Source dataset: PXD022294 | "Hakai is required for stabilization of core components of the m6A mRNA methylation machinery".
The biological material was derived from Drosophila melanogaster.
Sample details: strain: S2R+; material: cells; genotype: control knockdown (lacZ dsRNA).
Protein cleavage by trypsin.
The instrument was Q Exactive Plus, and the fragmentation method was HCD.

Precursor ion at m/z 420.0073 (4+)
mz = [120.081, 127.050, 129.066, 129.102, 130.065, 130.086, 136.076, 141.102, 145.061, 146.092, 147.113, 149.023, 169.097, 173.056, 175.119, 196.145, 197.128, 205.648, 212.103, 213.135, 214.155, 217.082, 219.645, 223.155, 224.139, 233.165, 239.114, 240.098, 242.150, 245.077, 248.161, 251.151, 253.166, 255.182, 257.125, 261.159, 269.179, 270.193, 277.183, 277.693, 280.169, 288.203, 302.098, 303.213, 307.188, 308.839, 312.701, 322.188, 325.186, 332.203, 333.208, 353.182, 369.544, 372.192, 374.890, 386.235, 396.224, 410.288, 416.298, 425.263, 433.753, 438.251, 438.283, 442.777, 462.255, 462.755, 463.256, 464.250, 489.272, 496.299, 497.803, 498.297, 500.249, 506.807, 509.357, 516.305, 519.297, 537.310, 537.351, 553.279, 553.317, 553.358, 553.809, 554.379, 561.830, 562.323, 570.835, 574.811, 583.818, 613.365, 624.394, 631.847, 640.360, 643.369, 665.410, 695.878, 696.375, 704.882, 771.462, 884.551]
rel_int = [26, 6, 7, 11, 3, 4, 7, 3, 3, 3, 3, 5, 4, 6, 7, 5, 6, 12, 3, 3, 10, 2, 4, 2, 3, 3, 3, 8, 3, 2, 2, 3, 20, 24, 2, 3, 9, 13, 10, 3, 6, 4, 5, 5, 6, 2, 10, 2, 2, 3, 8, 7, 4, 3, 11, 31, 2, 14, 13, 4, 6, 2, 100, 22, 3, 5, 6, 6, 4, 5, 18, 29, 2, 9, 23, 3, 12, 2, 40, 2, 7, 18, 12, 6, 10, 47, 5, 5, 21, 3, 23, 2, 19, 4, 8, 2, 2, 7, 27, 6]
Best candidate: IRPAVQQIFAHLRK - 99%
Modified residues: none; Cleavages seen: 11 of 13; From protein: Dynein heavy chain, cytoplasmic (Dhc64C, P37276); Species: Drosophila melanogaster; Precursor neutral mass: 1676.000 Da
Ion assignments: {"immonium F": 120.081, "y1-H2O": 129.102, "y1-NH3": 130.086, "PA-CO internal": 141.102, "y1": 147.113, "PA internal": 169.097, "b3-H2O++": 175.119, "QI-CO internal": 214.155, "b4++": 219.645, "HL-CO internal": 223.155, "IF-CO internal": 233.165, "QI internal": 242.150, "HL internal": 251.151, "b2-NH3": 253.166, "QQ internal": 257.125, "IF internal": 261.159, "b5++": 269.179, "b2": 270.193, "y4++": 277.183, "y2": 303.213, "y5++": 312.701, "AHL internal": 322.188, "b6++": 333.208, "y6++": 386.235, "PAVQ internal": 396.224, "a4": 410.288, "y3": 416.298, "b4": 438.283, "y7++": 442.777, "y8-NH3++": 498.297, "y8++": 506.807, "a5": 509.357, "b5": 537.351, "y4": 553.358, "y9-NH3++": 562.323, "y9++": 570.835, "y5": 624.394, "b6": 665.410, "y6": 771.462, "y7": 884.551}